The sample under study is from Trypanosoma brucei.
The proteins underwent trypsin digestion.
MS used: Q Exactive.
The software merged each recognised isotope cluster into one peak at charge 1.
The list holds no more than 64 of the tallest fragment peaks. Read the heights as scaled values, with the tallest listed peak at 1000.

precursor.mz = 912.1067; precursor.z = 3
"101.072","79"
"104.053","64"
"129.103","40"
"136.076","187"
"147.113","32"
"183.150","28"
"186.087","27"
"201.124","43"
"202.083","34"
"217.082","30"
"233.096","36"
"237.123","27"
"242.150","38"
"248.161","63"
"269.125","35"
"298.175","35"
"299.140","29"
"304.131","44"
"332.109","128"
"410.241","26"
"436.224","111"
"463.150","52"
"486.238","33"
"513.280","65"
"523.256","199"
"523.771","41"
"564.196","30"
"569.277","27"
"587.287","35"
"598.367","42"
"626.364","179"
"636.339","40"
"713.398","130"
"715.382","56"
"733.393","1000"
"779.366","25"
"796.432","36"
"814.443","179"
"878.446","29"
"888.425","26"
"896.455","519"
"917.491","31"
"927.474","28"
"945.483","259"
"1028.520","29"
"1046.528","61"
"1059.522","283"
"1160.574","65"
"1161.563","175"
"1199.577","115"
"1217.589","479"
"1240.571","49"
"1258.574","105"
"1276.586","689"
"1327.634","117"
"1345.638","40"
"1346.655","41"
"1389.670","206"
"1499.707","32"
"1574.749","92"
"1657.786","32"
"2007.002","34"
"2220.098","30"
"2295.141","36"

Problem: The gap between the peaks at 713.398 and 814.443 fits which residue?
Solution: The residue mass of threonine (T) is 101.048, which matches the gap of 101.045.

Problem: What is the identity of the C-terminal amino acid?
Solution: Lysine (K)

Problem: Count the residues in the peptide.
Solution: A total of 24 residues.

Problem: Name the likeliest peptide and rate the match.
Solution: {"VREQLSTMTDDLQGTYYPLSGMTK": "confident, 99%"}

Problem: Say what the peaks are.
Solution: [(101.072, "imm. Q"), (104.053, "imm. M"), (129.103, "y1-18"), (136.076, "imm. Y"), (147.113, "y1"), (186.087, "internal-QG"), (201.124, "internal-LS"), (217.082, "internal-TD"), (233.096, "internal-TM"), (242.150, "internal-QL"), (248.161, "y2"), (298.175, "internal-PLS"), (332.109, "internal-TDD"), (436.224, "y4"), (463.150, "internal-MTDD"), (486.238, "internal-PLSGM"), (513.280, "b4"), (523.256, "y5"), (523.771, "b9(2+)"), (587.287, "internal-PLSGMT"), (598.367, "a5"), (626.364, "b5"), (636.339, "y6"), (713.398, "b6"), (715.382, "y7-18"), (733.393, "y7"), (779.366, "b14-17(2+)"), (796.432, "b7-18"), (814.443, "b7"), (878.446, "y8-18"), (896.455, "y8"), (917.491, "a8"), (927.474, "b8-18"), (945.483, "b8"), (1028.520, "b9-18"), (1046.528, "b9"), (1059.522, "y9"), (1160.574, "y10"), (1161.563, "b10"), (1199.577, "y11-18"), (1217.589, "y11"), (1258.574, "b11-18"), (1276.586, "b11"), (1327.634, "y12-18"), (1345.638, "y12"), (1389.670, "b12"), (1499.707, "b13-18"), (1574.749, "b14"), (1657.786, "b15-18")]

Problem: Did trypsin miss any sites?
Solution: 1 found, after R2.